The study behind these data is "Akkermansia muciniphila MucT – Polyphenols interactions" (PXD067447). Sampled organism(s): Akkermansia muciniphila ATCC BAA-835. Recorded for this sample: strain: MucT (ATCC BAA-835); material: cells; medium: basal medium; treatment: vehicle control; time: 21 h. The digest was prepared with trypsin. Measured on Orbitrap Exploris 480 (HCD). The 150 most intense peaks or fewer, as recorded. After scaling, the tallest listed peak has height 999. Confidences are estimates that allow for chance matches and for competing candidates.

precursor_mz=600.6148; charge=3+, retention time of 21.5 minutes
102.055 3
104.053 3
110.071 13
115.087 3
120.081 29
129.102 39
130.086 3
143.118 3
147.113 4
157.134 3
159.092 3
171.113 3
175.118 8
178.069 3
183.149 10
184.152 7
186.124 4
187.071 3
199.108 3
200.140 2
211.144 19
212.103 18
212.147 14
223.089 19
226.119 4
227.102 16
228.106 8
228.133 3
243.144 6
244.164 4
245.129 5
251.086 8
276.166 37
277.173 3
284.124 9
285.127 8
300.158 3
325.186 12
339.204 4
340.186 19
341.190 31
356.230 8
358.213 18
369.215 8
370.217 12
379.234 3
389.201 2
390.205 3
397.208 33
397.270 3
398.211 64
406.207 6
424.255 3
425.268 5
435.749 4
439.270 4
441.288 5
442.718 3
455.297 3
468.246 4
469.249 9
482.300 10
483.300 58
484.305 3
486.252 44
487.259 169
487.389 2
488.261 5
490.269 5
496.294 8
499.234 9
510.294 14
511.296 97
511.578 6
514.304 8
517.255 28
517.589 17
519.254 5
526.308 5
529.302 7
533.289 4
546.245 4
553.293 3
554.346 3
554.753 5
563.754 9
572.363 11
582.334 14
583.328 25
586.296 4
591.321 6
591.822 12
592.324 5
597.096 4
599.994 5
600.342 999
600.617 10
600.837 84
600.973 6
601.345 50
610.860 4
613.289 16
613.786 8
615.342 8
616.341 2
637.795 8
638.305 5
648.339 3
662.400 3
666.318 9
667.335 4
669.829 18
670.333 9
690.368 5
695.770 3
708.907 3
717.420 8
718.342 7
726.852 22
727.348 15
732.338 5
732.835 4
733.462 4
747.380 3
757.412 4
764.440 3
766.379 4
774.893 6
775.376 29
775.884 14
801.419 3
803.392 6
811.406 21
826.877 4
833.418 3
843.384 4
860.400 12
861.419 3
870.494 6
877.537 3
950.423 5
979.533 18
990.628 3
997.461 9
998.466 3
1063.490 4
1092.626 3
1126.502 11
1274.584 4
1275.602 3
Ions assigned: [(102.055, "imm E"), (110.071, "imm H"), (120.081, "imm F"), (175.118, "y1"), (223.089, "a2"), (251.086, "b2"), (276.166, "y2"), (277.173, "y2 isotope"), (325.186, "int. PNL"), (424.255, "int. PNLV"), (499.234, "b9²⁺"), (517.255, "y13³⁺"), (517.589, "y13³⁺ isotope"), (519.254, "y4"), (554.753, "y9-H2O²⁺"), (563.754, "y9²⁺"), (600.617, "parent³⁺"), (613.289, "y10²⁺"), (613.786, "y10²⁺ isotope"), (666.318, "y5"), (669.829, "y11²⁺"), (670.333, "y11²⁺ isotope"), (718.342, "y12-NH3²⁺"), (726.852, "y12²⁺"), (727.348, "y12²⁺ isotope"), (766.379, "y13-H2O²⁺"), (775.376, "y13²⁺"), (775.884, "y13²⁺ isotope"), (803.392, "y6"), (826.877, "y14²⁺"), (843.384, "y7-NH3"), (860.400, "y7"), (997.461, "b9"), (998.466, "b9 isotope"), (1126.502, "y9")]
Peptide matches:
* FCPNLVEHGHFQDTR | firm, 99%
Elemental formula: C79H114N24O23S | Calculated mass: 1798.8209 Da | Explained intensity: 15% | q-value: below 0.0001 | Protein: Ferric uptake regulator, Fur family (Amuc_0486, B2UNV4) | Residues: 89-103 | Protein's organism: Akkermansia muciniphila | Observed mass: 1798.823 Da | Order taken from the database: E7-H8, Q12-D13